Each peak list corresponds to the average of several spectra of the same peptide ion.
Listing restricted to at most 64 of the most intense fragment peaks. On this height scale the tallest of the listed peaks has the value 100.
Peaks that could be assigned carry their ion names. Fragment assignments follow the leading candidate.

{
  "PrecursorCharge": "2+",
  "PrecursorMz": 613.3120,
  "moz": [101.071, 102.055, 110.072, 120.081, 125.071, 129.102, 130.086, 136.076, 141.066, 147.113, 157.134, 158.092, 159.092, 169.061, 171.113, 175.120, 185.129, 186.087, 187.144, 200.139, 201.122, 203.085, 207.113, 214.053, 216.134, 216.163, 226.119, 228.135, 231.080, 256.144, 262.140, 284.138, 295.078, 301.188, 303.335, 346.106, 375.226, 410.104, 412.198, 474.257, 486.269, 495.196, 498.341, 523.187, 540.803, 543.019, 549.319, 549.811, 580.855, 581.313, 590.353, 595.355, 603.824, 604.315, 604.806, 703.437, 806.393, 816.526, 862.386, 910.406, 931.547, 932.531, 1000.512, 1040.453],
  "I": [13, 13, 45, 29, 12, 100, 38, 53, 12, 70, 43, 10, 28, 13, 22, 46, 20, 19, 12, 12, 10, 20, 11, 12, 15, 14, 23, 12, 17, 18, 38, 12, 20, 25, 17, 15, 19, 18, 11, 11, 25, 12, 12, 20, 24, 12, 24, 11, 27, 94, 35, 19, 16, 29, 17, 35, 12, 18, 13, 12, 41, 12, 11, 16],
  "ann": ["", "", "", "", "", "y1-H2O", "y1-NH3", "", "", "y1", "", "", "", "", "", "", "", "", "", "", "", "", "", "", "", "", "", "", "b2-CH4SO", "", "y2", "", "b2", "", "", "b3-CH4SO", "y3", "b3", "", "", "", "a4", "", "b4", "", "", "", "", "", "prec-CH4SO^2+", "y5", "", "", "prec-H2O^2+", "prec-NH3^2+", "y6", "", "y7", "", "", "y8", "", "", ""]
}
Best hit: M[Oxidation]M[Oxidation]DLISKIDK
Reliability: very strong, 99%
Monoisotopic mass: 1224.6094 Da
Share of listed intensity explained: 43%
Backbone bonds with an ion: 7 of 9
Source protein: PTS system mannose-specific EIIAB component (manX, P69797)
Species: Escherichia coli
Order not fixed by the main ion series: S6-K7

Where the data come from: The sample originates from Escherichia coli. Fragmentation: HCD.